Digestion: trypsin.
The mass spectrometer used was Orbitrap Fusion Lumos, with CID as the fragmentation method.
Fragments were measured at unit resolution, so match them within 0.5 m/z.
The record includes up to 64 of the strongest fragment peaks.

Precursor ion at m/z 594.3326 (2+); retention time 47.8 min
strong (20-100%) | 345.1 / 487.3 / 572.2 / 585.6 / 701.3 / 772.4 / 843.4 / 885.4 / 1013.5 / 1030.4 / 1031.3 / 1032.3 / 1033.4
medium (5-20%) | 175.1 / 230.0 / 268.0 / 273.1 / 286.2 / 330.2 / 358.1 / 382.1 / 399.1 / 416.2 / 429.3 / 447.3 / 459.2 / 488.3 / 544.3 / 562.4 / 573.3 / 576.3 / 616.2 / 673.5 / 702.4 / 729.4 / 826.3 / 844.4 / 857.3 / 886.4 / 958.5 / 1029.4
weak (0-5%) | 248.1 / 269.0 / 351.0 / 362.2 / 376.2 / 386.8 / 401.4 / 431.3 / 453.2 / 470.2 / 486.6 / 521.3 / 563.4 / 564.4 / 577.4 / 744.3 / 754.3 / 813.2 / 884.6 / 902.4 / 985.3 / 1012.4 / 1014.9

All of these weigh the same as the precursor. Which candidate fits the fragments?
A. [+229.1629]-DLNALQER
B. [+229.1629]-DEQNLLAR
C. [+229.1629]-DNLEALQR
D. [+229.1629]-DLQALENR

Choose C, [+229.1629]-DNLEALQR. The number of matched b and y ions is 8 for A, 5 for B, 13 for C and 4 for D.

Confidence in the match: very strong, 99%
Assigned peaks:
701.3: b4
585.6: parent-H2O^2+
487.3: y4
772.4: b5
885.4: b6
1013.5: b7
843.4: y7
345.1: b1
572.2: b3
459.2: b2
286.2: y2-NH3
729.4: y6
573.3: b3 isotope
616.2: y5
544.3: a3
844.4: y7 isotope
175.1: y1
886.4: b6 isotope
702.4: b4 isotope
488.3: y4 isotope
416.2: y3
399.1: y3-NH3
744.3: a5
470.2: y4-NH3
754.3: b5-H2O